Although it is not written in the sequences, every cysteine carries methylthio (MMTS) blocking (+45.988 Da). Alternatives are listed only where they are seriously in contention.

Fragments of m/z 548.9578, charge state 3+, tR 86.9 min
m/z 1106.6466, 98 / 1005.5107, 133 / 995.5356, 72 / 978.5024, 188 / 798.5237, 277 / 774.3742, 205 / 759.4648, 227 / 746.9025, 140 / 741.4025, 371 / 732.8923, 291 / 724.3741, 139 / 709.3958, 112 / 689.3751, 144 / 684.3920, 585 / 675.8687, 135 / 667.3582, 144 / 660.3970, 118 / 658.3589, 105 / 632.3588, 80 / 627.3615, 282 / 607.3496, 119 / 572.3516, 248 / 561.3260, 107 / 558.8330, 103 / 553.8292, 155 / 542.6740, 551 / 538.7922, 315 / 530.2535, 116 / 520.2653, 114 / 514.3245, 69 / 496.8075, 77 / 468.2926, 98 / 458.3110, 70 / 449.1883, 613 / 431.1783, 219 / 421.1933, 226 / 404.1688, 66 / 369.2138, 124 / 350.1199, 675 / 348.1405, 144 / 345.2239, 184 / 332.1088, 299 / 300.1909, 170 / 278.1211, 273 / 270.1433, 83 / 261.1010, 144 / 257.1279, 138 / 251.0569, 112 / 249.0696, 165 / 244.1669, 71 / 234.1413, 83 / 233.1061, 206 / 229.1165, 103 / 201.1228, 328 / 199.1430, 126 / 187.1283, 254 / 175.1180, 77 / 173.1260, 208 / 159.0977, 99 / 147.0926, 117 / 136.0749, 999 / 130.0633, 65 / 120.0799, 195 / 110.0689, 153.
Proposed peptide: YNNFNGHLLNIGLR
Chance of being right: 99%
Calculated mass: 1643.8532 Da
Error: -1.0 ppm
Share of listed intensity explained: 34%
Cleavages seen: 11 of 13
Protein: Uncharacterized protein (POCTA_138.1.T0030431, A0A8S1RZB4)
Position in protein: 5985-5998
Neutral mass: 1643.852 Da
Matched peaks: 136.0749 imm. Y, 684.3920 y12++, 741.4025 y13++, 732.8923 y13-NH3++, 627.3615 y11++, 798.5237 y7, 572.3516 y5, 120.0799 imm. F, 345.2239 y3, 553.8292 y10++, 110.0689 imm. H, 675.8687 y12-NH3++, 468.2926 y8++, 1106.6466 y10, 496.8075 y9++, 175.1180 y1, 458.3110 y4

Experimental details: Sample origin: Paramecium triaurelia. Conditions of this sample: strain: 51; material: whole cells; time: about 1.5 h before onset of autogamy; extract: anti-FLAG immunoprecipitation. Protein digestion was performed with trypsin. The mass spectrometer was LTQ Orbitrap Elite.